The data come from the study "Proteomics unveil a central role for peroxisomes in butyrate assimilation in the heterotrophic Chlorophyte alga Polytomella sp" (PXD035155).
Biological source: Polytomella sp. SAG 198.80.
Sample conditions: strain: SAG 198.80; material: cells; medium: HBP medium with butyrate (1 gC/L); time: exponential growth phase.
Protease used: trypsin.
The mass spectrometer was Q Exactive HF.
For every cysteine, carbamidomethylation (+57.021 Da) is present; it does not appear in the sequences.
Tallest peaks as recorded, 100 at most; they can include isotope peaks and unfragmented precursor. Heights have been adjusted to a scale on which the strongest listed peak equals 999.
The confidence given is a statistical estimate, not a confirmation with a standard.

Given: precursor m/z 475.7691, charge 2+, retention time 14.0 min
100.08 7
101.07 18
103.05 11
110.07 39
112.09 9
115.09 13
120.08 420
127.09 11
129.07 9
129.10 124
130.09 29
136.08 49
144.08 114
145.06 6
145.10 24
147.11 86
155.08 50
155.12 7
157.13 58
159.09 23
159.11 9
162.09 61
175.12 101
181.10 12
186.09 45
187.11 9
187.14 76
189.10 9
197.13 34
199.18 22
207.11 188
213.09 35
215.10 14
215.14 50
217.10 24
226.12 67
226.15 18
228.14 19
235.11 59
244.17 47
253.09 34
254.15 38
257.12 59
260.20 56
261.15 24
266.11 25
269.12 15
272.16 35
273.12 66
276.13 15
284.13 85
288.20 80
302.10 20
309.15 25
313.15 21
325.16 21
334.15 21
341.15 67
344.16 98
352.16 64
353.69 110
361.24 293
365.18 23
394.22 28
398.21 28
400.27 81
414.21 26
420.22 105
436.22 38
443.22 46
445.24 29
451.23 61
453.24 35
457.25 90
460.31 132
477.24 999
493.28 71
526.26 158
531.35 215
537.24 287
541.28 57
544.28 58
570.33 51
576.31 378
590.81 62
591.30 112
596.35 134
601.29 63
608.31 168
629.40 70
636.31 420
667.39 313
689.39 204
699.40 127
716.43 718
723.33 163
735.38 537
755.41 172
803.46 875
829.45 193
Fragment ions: y(1) +K at 147.11 | y(2) +I at 260.20 | y(3) +T at 361.24 | y(4) +V at 460.31 | y(5) +A at 531.35 | y(7) +GQ at 716.43 | y(8) +S at 803.46 | b(2) +FS at 235.11 | y(1)-H2O at 129.10 | y(1)-NH3 at 130.09 | y(7)-NH3 at 699.40 | b(2)-H2O at 217.10 | a(2) at 207.11 | int. AVT-H2O at 254.15 | int. GQA at 257.12 | int. AVT at 272.16 | int. SGQ at 273.12 | int. SGQA at 344.16 | imm. Q at 101.07 | imm. F at 120.08
Peptide matches:
  FSGQAVTIK 99%
PTMs: none; Chemical formula: C43H71N11O13; Monoisotopic mass: 949.5233 Da; Mass error: +0.4 ppm; Bonds covered: 7 of 8; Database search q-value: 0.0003; Protein match: 4-hydroxy-4-methyl-2-oxoglutarate aldolase (PPAR00522_LOCUS21019, A0A7S0VJ91); Position in protein: 45-53; Precursor neutral mass: 949.524 Da
Probable second peptide in the scan: GQVHDVVLVGGSTR, charge 3, m/z 475.26; its peaks: y(1) at 175.12 | b(2) at 186.09 | y(4) at 420.22 | y(5) at 477.24 | b(5) at 537.24 | y(6) at 576.31 | b(6) at 636.31 | b(7) at 735.38